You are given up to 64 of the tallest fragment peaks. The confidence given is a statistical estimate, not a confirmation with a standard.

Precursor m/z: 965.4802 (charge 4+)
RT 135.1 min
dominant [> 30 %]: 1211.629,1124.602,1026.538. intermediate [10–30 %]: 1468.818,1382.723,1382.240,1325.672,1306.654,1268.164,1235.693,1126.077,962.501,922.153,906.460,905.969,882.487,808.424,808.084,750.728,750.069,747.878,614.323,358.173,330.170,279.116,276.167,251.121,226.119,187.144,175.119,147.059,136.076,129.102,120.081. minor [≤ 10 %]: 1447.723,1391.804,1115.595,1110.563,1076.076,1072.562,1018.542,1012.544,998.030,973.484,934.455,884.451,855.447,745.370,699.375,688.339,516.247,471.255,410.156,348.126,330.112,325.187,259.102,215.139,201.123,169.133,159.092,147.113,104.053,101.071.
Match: MFMSELSGNVIDIC(pam)PVGALTSKPYAFTARPWETR
Posterior probability: 0.90
Modifications: propionamide on C14 | Explained intensity: 64% | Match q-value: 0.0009 | Protein match: NADH-ubiquinone oxidoreductase 75 kDa subunit, mitochondrial (Ndufs1, Q91VD9) | Position in protein: 213-246 | Species: Mus musculus
Fragment matches: [(1124.602, "y20^2+"), (1211.629, "y21^2+"), (1026.538, "y18^2+"), (279.116, "b2"), (251.121, "a2"), (1325.672, "y23^2+"), (136.076, "immonium Y"), (808.424, "y21^3+ isotope"), (962.501, "y16^2+"), (120.081, "immonium F"), (750.069, "y20^3+"), (905.969, "y15^2+"), (175.119, "y1"), (1382.240, "y24^2+"), (747.878, "y12^2+"), (276.167, "y2"), (1268.164, "y22^2+"), (808.084, "y21^3+"), (187.144, "LT-CO internal"), (358.173, "SGNV internal"), (1076.076, "y19^2+"), (201.123, "LS internal"), (159.092, "immonium W"), (998.030, "y17^2+"), (855.447, "y14^2+"), (1115.595, "y20-H2O^2+"), (215.139, "LT internal"), (259.102, "SGN internal"), (348.126, "MSE internal"), (104.053, "immonium M"), (325.187, "PVGA internal"), (688.339, "y5"), (516.247, "IDIC(pam) internal"), (330.112, "MSE-H2O internal"), (410.156, "b3")]

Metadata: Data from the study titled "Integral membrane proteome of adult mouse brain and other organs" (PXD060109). Sample source (organism): Mus musculus. Recorded for this sample: genotype: wild type; material: heart; extract: integral membrane fraction (carbonate-extracted); time: adult. The protease here was trypsin.